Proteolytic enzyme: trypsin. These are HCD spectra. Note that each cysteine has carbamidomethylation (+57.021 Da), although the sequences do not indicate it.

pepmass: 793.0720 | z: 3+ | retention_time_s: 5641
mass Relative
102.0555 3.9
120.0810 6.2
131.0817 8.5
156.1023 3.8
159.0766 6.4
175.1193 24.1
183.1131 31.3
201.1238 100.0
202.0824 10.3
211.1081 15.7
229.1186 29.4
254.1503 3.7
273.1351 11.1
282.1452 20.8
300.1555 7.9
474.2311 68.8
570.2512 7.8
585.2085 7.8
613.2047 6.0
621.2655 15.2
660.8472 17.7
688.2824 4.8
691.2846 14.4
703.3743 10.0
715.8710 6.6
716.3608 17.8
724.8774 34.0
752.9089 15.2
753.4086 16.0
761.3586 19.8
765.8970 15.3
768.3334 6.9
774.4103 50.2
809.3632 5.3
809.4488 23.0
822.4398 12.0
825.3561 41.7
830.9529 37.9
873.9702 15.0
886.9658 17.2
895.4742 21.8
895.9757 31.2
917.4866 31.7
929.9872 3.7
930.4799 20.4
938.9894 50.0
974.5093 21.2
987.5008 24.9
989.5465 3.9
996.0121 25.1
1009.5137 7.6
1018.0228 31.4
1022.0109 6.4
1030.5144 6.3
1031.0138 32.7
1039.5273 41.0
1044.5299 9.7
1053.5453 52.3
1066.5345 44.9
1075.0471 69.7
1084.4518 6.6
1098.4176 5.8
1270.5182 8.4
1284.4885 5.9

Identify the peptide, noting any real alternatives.
EVASNSELVQ(+0.98)SSRSEVTELRR (85%); else EVASNSELVQSSR(+0.98)SEVTELRR (10%)

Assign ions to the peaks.
175.1193 -> y1, 989.5465 -> y8, 724.8774 -> y12++, 774.4103 -> y13++, 830.9529 -> y14++, 895.4742 -> y15++, 938.9894 -> y16++, 996.0121 -> y17++, 1039.5273 -> y18++, 1075.0471 -> y19++, 229.1186 -> b2, 300.1555 -> b3, 715.8710 -> y12-H2O++, 716.3608 -> y12-NH3++, 765.8970 -> y13-NH3++, 822.4398 -> y14-NH3++, 886.9658 -> y15-NH3++, 929.9872 -> y16-H2O++, 930.4799 -> y16-NH3++, 987.5008 -> y17-NH3++, 1030.5144 -> y18-H2O++, 1031.0138 -> y18-NH3++, 1066.5345 -> y19-NH3++, 211.1081 -> b2-H2O, 282.1452 -> b3-H2O, 570.2512 -> b6-H2O, 102.0555 -> a1, 201.1238 -> a2, 131.0817 -> internal AS-CO, 159.0766 -> internal AS, 202.0824 -> internal SN, 895.9757 -> y15++ iso1

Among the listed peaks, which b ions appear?
b2 and b3.

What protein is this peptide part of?
Keratin, type I cytoskeletal 16 (KRT16, P08779), residues 318 to 338.

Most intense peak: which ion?
That peak, m/z 201.1238, is a2: the first 2 residues (EV), charge 1+, minus CO.